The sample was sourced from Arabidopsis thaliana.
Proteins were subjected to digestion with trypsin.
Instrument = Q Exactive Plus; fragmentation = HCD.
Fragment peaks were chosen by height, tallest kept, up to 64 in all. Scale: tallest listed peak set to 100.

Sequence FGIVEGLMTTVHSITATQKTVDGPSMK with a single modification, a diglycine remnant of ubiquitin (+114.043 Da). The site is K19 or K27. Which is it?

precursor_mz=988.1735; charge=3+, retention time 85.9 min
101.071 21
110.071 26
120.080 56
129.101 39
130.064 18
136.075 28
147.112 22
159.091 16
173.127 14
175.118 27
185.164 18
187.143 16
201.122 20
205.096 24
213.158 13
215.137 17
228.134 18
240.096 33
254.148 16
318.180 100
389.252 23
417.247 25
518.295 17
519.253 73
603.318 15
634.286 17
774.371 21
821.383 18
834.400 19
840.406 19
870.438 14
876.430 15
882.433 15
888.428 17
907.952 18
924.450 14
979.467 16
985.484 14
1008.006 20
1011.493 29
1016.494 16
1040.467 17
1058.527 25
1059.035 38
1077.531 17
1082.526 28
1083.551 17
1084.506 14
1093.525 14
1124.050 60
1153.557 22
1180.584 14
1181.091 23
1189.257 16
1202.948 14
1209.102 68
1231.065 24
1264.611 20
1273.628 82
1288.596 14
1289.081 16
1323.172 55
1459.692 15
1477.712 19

The site is K19, and the peptide is written FGIVEGLMTTVHSITATQK(gg)TVDGPSMK. A fit to y1+ at 147.112, y5+ at 519.253 and y8+ at 834.400 is obtained with K19 and not with K27.

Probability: 0.99
Peak assignments:
147.112 → y1+
519.253 → y5+
634.286 → y6+
834.400 → y8+
1477.712 → y13+
907.952 → y16++
1008.006 → y18++
1058.527 → y19++
1124.050 → y20++
1180.584 → y21++
1209.102 → y22++
1273.628 → y23++
1323.172 → y24++
205.096 → b2+
318.180 → b3+
417.247 → b4+
603.318 → b6+
129.101 → y1-H2O+
1288.596 → y11-NH3+
1459.692 → y13-H2O+
1264.611 → y23-H2O++
389.252 → a4+
173.127 → internal TV-CO
185.164 → internal IV-CO
187.143 → internal IT-CO
201.122 → internal TV
213.158 → internal IV
215.137 → internal IT
101.071 → immonium Q
110.071 → immonium H
120.080 → immonium F
1059.035 → y19++ M+1
1181.091 → y21++ M+1